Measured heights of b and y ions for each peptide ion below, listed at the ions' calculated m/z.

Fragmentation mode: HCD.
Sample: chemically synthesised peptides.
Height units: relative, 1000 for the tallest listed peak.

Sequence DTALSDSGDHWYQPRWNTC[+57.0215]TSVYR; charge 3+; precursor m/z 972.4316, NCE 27
- 175.1190[94] [y1]
- 217.0819[125] [b2]
- 288.1190[375] [b3]
- 401.2031[156] [b4]
- 488.2351[62] [b5]
- 720.3461[281] [y11^2]
- 784.3754[188] [y12^2]
- 785.3610[31] [y6]
- 862.3425[31] [b9]
- 865.9070[281] [y13^2]
- 958.4215[62] [b16^2]
- 958.9467[281] [y14^2]
- 999.4014[94] [b10]
- 1027.4761[562] [y15^2]
- 1084.9896[94] [y16^2]
- 1113.5004[250] [y17^2]
- 1157.0164[375] [y18^2]
- 1185.4807[62] [b11]
- 1214.5298[344] [y19^2]
- 1258.0458[1000] [y20^2]
- 1314.5879[250] [y21^2]
- 1348.5441[62] [b12]
- 1350.1064[94] [y22^2]
- 1476.6027[62] [b13]

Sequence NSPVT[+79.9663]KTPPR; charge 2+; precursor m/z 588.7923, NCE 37
- 175.1190[380] [y1]
- 202.0822[270] [b2]
- 272.1717[130] [y2]
- 299.1350[150] [b3]
- 369.2245[1000] [y3]
- 470.2722[900] [y4]
- 488.2548[540] [y8^2]
- 531.7708[250] [y9^2]
- 598.3671[470] [y5]
- 975.5023[130] [y8]

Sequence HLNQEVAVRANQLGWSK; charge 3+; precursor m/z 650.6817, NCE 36
- 147.1128[470] [y1]
- 234.1448[730] [y2]
- 251.1503[1000] [b2]
- 420.2242[150] [y3]
- 477.2456[250] [y4]
- 493.2518[60] [b4]
- 590.3297[60] [y5]
- 616.8284[70] [b11^2]
- 622.2944[150] [b5]
- 664.8753[50] [y12^2]
- 680.8577[310] [b12^2]
- 721.3628[70] [b6]
- 729.3966[40] [y13^2]
- 737.3997[50] [b13^2]
- 765.9104[450] [b14^2]
- 792.3999[40] [b7]
- 793.4259[110] [y14^2]
- 850.4474[450] [y15^2]
- 906.9894[250] [y16^2]
- 1229.6749[90] [y11]
- 1328.7433[50] [y12]

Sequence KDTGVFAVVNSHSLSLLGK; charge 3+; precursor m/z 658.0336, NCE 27
- 147.1128[250] [y1]
- 204.1343[500] [y2]
- 244.1292[250] [b2]
- 317.2183[125] [y3]
- 345.1768[125] [b3]
- 427.7584[250] [y8^2]
- 501.2667[250] [b5]
- 528.2958[250] [y10^2]
- 577.8300[250] [y11^2]
- 627.3643[125] [y12^2]
- 628.3251[125] [b12^2]
- 648.3351[125] [b6]
- 662.8828[250] [y13^2]
- 671.8411[125] [b13^2]
- 717.4505[500] [y7]
- 719.3723[500] [b7]
- 736.4170[625] [y14^2]
- 771.8992[250] [b15^2]
- 814.4620[375] [y16^2]
- 818.4407[500] [b8]
- 828.4412[250] [b16^2]
- 854.5094[250] [y8]
- 864.9858[500] [y17^2]
- 884.9832[250] [b17^2]
- 913.4940[250] [b18^2]
- 917.5091[250] [b9]
- 922.4993[1000] [y18^2]
- 941.5414[250] [y9]
- 1055.5844[500] [y10]
- 1154.6528[250] [y11]

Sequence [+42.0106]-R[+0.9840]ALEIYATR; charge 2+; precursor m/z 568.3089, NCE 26
- 175.1190[20] [y1]
- 200.1030[490] [b1]
- 271.1401[290] [b2]
- 276.1666[30] [y2]
- 347.2037[90] [y3]
- 384.2242[80] [b3]
- 433.2425[30] [y7^2]
- 510.2671[230] [y4]
- 513.2667[40] [b4]
- 623.3511[320] [y5]
- 752.3937[520] [y6]
- 865.4778[300] [y7]
- 936.5149[1000] [y8]

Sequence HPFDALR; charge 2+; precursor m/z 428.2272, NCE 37
- 175.1190[690] [y1]
- 235.1190[420] [b2]
- 288.2030[50] [y2]
- 359.2401[940] [y3]
- 359.6978[50] [y6^2]
- 474.2671[470] [y4]
- 568.2514[20] [b5]
- 621.3355[660] [y5]
- 681.3355[20] [b6]
- 718.3882[1000] [y6]

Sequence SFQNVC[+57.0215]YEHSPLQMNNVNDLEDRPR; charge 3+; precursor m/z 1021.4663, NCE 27
- 214.6400[162] [y3^2]
- 363.1663[135] [b3]
- 393.2169[216] [y6^2]
- 428.2728[324] [y3]
- 477.2092[189] [b4]
- 543.2997[108] [y4]
- 576.2776[243] [b5]
- 671.3289[108] [y11^2]
- 736.8492[135] [y12^2]
- 785.4265[108] [y6]
- 800.8785[108] [y13^2]
- 905.9468[567] [y15^2]
- 949.4629[459] [y16^2]
- 1017.9923[514] [y17^2]
- 1082.5137[270] [y18^2]
- 1139.4862[81] [b19^2]
- 1164.0453[378] [y19^2]
- 1165.4731[108] [b9]
- 1244.0607[1000] [y20^2]
- 1252.5051[216] [b10]
- 1293.5948[216] [y21^2]
- 1318.0630[108] [b22^2]
- 1350.6163[432] [y22^2]

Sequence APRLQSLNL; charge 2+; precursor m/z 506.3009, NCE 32
- 132.1019[272] [y1]
- 169.0972[33] [b2]
- 246.1448[511] [y2]
- 283.6741[76] [b5^2]
- 325.1983[120] [b3]
- 327.1901[185] [b6^2]
- 359.2289[11] [y3]
- 383.7321[43] [b7^2]
- 438.2823[87] [b4]
- 440.7536[54] [b8^2]
- 566.3409[522] [b5]
- 653.3729[924] [b6]
- 766.4570[1000] [b7]
- 843.5047[33] [y7]
- 880.4999[500] [b8]
- 940.5574[22] [y8]

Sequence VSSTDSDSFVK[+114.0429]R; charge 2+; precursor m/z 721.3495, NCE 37
- 175.1190[420] [y1]
- 187.1077[260] [b2]
- 417.2568[290] [y2]
- 516.3253[260] [y3]
- 663.3937[260] [y4]
- 750.4257[1000] [y5]
- 865.4526[420] [y6]
- 952.4847[920] [y7]
- 1067.5116[770] [y8]
- 1168.5593[280] [y9]
- 1255.5913[260] [y10]
- 1342.6233[130] [y11]

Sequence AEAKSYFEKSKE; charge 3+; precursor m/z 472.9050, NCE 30
- 148.0604[640] [y1]
- 201.0870[600] [b2]
- 276.1554[190] [y2]
- 363.1874[120] [y3]
- 384.2003[70] [y6^2]
- 491.2824[250] [y4]
- 509.2480[150] [y8^2]
- 573.2955[330] [y9^2]
- 608.8140[1000] [y10^2]
- 620.3250[240] [y5]
- 673.3353[220] [y11^2]
- 767.3934[110] [y6]
- 1017.4888[290] [y8]

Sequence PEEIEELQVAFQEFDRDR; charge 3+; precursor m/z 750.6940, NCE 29
- 175.1190[150] [y1]
- 223.6271[60] [y3^2]
- 227.1026[320] [b2]
- 356.1452[320] [b3]
- 446.2470[50] [y3]
- 469.2293[100] [b4]
- 483.2254[30] [y7^2]
- 556.7596[40] [y8^2]
- 592.2782[30] [y9^2]
- 598.2719[70] [b5]
- 641.8124[100] [y10^2]
- 705.8417[150] [y11^2]
- 727.3145[30] [b6]
- 762.3837[220] [y12^2]
- 826.9050[370] [y13^2]
- 891.4263[700] [y14^2]
- 947.9683[480] [y15^2]
- 1012.4896[1000] [y16^2]
- 1077.0109[550] [y17^2]

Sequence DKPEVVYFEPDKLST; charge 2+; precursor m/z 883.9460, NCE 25
- 120.0655[20] [y1]
- 207.0975[100] [y2]
- 244.1292[440] [b2]
- 320.1816[40] [y3]
- 341.1819[360] [b3]
- 448.2766[140] [y4]
- 470.2245[130] [b4]
- 563.3035[30] [y5]
- 569.2930[310] [b5]
- 660.3563[710] [y6]
- 668.3614[450] [b6]
- 724.3588[170] [b12^2]
- 762.3850[1000] [y13^2]
- 780.9009[890] [b13^2]
- 789.3989[250] [y7]
- 824.4169[730] [b14^2]
- 826.4325[380] [y14^2]
- 831.4247[240] [b7]
- 936.4673[310] [y8]
- 978.4931[220] [b8]
- 1099.5306[580] [y9]
- 1107.5356[540] [b9]
- 1198.5990[350] [y10]
- 1204.5885[70] [b10]
- 1297.6675[100] [y11]
- 1319.6154[100] [b11]
- 1426.7101[50] [y12]
- 1447.7103[80] [b12]
- 1523.7628[580] [y13]
- 1560.7944[40] [b13]